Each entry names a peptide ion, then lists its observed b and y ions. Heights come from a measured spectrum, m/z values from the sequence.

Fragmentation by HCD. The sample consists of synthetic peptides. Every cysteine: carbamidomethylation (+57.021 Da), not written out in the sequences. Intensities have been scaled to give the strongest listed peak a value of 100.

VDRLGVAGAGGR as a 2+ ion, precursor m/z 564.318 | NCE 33
175.119; 14.3 (y1)
371.204; 14.3 (b3)
457.270; 100.0 (y10^2)
488.258; 14.3 (y6)
644.347; 21.4 (y8)
757.432; 28.6 (y9)

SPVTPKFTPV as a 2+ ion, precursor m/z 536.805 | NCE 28
185.092; 24.0 (b2)
215.139; 100.0 (y2)
284.160; 17.0 (b3)
316.187; 6.0 (y3)
344.705; 2.0 (y6^2)
385.208; 21.0 (b4)
429.740; 2.0 (b8^2)
478.266; 6.0 (b9^2)
493.289; 18.0 (y9^2)
591.350; 3.0 (y5)
610.356; 1.0 (b6)
688.403; 42.0 (y6)
757.424; 4.0 (b7)
789.451; 31.0 (y7)
858.472; 45.0 (b8)
888.519; 13.0 (y8)

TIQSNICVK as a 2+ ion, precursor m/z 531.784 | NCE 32
147.113; 14.0 (y1)
215.139; 37.0 (b2)
246.181; 10.0 (y2)
343.198; 5.0 (b3)
406.212; 56.0 (y3)
424.718; 4.0 (y7^2)
519.296; 15.0 (y4)
633.339; 17.0 (y5)
720.371; 65.0 (y6)
848.429; 100.0 (y7)
961.514; 2.0 (y8)

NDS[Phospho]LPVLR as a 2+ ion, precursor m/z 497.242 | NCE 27
175.119; 8.0 (y1)
230.077; 16.0 (b2)
242.666; 10.0 (y4^2)
288.203; 6.0 (y2)
299.208; 1.0 (y5^2)
387.271; 5.0 (y3)
397.076; 6.0 (b3)
484.324; 100.0 (y4)
597.408; 21.0 (y5)
764.407; 13.0 (y6)
879.434; 2.0 (y7)

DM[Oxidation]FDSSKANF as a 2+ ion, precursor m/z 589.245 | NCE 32
166.086; 21.0 (y1)
263.070; 100.0 (b2)
280.129; 9.0 (y2)
410.138; 8.0 (b3)
479.261; 17.0 (y4)
525.165; 5.0 (b4)
566.293; 8.0 (y5)
653.325; 33.0 (y6)
768.352; 32.0 (y7)
915.421; 36.0 (y8)

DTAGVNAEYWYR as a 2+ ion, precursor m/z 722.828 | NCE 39
175.119; 79.6 (y1)
217.082; 57.6 (b2)
288.119; 22.0 (b3)
338.182; 42.4 (y2)
345.140; 78.0 (b4)
444.209; 5.1 (b5)
524.262; 35.6 (y3)
687.325; 74.6 (y4)
816.367; 40.7 (y5)
887.405; 47.5 (y6)
1001.448; 100.0 (y7)
1100.516; 18.6 (y8)
1157.537; 45.8 (y9)
1228.575; 16.9 (y10)

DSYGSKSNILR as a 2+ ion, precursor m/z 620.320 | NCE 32
175.119; 25.0 (y1)
203.066; 12.0 (b2)
288.203; 8.0 (y2)
365.732; 7.0 (y6^2)
366.130; 4.0 (b3)
401.287; 4.0 (y3)
409.248; 9.0 (y7^2)
423.151; 9.0 (b4)
437.759; 39.0 (y8^2)
510.183; 3.0 (b5)
515.330; 11.0 (y4)
519.291; 76.0 (y9^2)
562.807; 53.0 (y10^2)
602.362; 68.0 (y5)
725.310; 2.0 (b7)
730.457; 33.0 (y6)
817.489; 37.0 (y7)
839.353; 3.0 (b8)
874.510; 100.0 (y8)
952.437; 4.0 (b9)
1037.574; 16.0 (y9)
1065.521; 2.0 (b10)

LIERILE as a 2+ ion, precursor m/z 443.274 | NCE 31
148.060; 10.0 (y1)
227.175; 6.0 (b2)
256.663; 2.0 (b4^2)
261.145; 3.0 (y2)
512.319; 18.0 (b4)
530.330; 13.0 (y4)
625.403; 12.0 (b5)
659.372; 100.0 (y5)
738.487; 7.0 (b6)
772.456; 40.0 (y6)

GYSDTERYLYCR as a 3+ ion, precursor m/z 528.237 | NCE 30
175.119; 2.0 (y1)
221.092; 6.0 (b2)
465.734; 4.0 (y6^2)
498.213; 4.0 (y3)
530.256; 2.0 (y7^2)
580.779; 19.0 (y8^2)
638.293; 13.0 (y9^2)
681.809; 100.0 (y10^2)
774.360; 2.0 (y5)

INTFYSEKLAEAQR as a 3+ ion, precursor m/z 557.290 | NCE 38
175.119; 21.0 (y1)
228.134; 1.0 (b2)
303.178; 9.0 (y2)
344.193; 8.0 (y6^2)
374.215; 36.0 (y3)
408.240; 2.0 (y7^2)
503.257; 41.0 (y4)
516.278; 3.0 (y9^2)
574.294; 100.0 (y5)
597.809; 3.0 (y10^2)
671.344; 3.0 (y11^2)
687.378; 76.0 (y6)
815.473; 3.0 (y7)
944.516; 2.0 (y8)
1031.548; 3.0 (y9)
1194.611; 2.0 (y10)

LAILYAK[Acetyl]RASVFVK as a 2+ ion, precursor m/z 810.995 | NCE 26
147.113; 56.0 (y1)
185.128; 20.0 (b2)
246.181; 58.0 (y2)
298.213; 61.0 (b3)
393.250; 76.0 (y3)
411.297; 18.0 (b4)
486.305; 14.0 (b8^2)
492.318; 17.0 (y4)
521.824; 26.0 (b9^2)
565.340; 36.0 (b10^2)
574.360; 6.0 (b5)
579.350; 14.0 (y5)
614.874; 22.0 (b11^2)
650.387; 15.0 (y6)
662.393; 37.0 (y11^2)
688.408; 21.0 (b12^2)
718.935; 48.0 (y12^2)
737.943; 6.0 (b13^2)
754.453; 24.0 (y13^2)
806.488; 7.0 (y7)
971.604; 8.0 (b8)
976.594; 19.0 (y8)
1042.641; 14.0 (b9)
1047.631; 36.0 (y9)
1129.673; 31.0 (b10)
1210.694; 65.0 (y10)
1228.741; 100.0 (b11)
1323.778; 30.0 (y11)
1375.810; 91.0 (b12)
1474.878; 63.0 (b13)

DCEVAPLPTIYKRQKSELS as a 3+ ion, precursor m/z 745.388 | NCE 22
276.065; 28.4 (b2)
405.107; 38.6 (b3)
504.176; 26.1 (b4)
575.213; 17.0 (b5)
725.407; 8.0 (y12^2)
781.949; 2.3 (y13^2)
830.475; 100.0 (y14^2)
865.994; 89.8 (y15^2)
915.528; 42.0 (y16^2)
980.049; 34.1 (y17^2)